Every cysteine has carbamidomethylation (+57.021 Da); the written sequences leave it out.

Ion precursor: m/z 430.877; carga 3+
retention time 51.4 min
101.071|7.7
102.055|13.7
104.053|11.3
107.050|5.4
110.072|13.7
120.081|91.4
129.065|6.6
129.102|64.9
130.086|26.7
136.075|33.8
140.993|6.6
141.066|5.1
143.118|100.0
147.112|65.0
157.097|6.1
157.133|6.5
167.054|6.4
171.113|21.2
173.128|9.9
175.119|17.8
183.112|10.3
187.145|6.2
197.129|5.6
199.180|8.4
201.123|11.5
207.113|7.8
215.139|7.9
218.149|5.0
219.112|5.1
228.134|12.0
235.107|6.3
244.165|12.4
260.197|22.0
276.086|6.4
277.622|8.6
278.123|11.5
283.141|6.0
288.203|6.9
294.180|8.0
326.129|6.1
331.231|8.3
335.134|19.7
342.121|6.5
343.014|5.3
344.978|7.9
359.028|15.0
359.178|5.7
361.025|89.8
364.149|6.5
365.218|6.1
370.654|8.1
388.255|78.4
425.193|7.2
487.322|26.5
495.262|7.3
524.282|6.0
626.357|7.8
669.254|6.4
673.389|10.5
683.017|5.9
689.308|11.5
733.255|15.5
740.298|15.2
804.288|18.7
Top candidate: M(+15.99)GHFEDAVGALK
Confidence in the match: 99%
PTMs: oxidation on M1
Formula: C56H87N15O18S
Theoretical neutral mass: 1289.6074 Da
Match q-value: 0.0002
Source protein: MalT-like TPR region domain-containing protein (AXG93_4295s1260, A0A176WC15)
Organism: Marchantia polymorpha
Measured neutral mass: 1289.609 Da
Identified fragments:
  147.112 y1
  260.197 y2
  331.231 y3
  388.255 y4
  487.322 y5
  244.165 y5++
  673.389 y7
  342.121 b3
  733.255 b6
  804.288 b7
  129.102 y1-H2O
  130.086 y1-NH3
  141.066 b2-CH4SO
  278.123 b3-CH4SO
  740.298 b7-CH4SO
  425.193 precursor-NH3+++
  228.134 int(AVG)
  102.055 immonium E
  104.053 immonium M
  110.072 immonium H
  120.081 immonium F

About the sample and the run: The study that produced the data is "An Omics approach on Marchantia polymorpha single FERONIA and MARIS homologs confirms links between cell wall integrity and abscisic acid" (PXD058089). Source organism: Marchantia polymorpha. Sample details: run type: fraction series; material: thallus with rhizoids; pooled conditions: Tak-1, Tak-2, Mpfer-1, Mpmri-1; extract: strong cation exchange fractionation; fraction: SCX fraction 8. The peptides result from digestion with trypsin. Spectra from Q Exactive Plus, fragmentation method HCD.